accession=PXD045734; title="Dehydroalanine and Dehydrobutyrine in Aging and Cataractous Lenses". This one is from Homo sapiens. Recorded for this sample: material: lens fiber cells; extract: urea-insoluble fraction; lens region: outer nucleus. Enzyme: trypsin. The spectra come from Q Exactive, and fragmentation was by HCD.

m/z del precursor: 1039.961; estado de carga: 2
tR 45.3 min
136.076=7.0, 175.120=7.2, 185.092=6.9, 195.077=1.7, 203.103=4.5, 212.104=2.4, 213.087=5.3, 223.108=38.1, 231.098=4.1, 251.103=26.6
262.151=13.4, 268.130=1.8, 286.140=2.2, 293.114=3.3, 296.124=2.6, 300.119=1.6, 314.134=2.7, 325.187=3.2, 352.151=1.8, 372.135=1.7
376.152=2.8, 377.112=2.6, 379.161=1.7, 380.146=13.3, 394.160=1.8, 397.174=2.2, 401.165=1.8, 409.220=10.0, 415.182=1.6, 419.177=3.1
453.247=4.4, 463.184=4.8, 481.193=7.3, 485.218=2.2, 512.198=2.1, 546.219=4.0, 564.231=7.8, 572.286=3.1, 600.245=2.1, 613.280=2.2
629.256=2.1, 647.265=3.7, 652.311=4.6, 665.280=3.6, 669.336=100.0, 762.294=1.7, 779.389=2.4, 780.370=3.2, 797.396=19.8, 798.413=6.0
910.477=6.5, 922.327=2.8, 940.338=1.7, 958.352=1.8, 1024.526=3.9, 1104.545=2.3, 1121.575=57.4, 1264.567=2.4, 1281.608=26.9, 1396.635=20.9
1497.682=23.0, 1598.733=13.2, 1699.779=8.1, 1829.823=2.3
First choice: SYETTTDC(cam)PNLQPYFSR
Conf.: 99%
Mods: carbamidomethylation on C8
Calculated monoisotopic mass: 2077.9051 Da
Explained intensity: 91%
Bond coverage: 15 of 16
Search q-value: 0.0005
From protein: Gamma-crystallin C (CRYGC, P07315)
Residues: 16-32
Taxon: Homo sapiens
Order not shown by the fragments: S1-Y2
Labelled peaks:
669.336 y5
1121.575 y9
223.108 a2
1281.608 y10
251.103 b2
1497.682 y12
1396.635 y11
797.396 y6
262.151 y2
380.146 b3
1598.733 y13
409.220 y3
1699.779 y14
564.231 b5-H2O
481.193 b4
175.120 y1
136.076 Imm-Y
185.092 int TT-H2O
910.477 y7
213.087 int ET-H2O
463.184 b4-H2O
652.311 y5-NH3
203.103 int TT
453.247 int PNLQ
231.098 int ET
1024.526 y8
665.280 b6-H2O
293.114 int YE
780.370 y6-NH3
325.187 int PNL
572.286 y4
419.177 int TTTD
376.152 int YET-H2O
377.112 int TDC(cam)
779.389 y6-H2O
212.104 int PN
1104.545 y9-NH3
485.218 int C(cam)PNL
352.151 a3
394.160 int YET
958.352 b8
940.338 b8-H2O
372.135 int C(cam)PN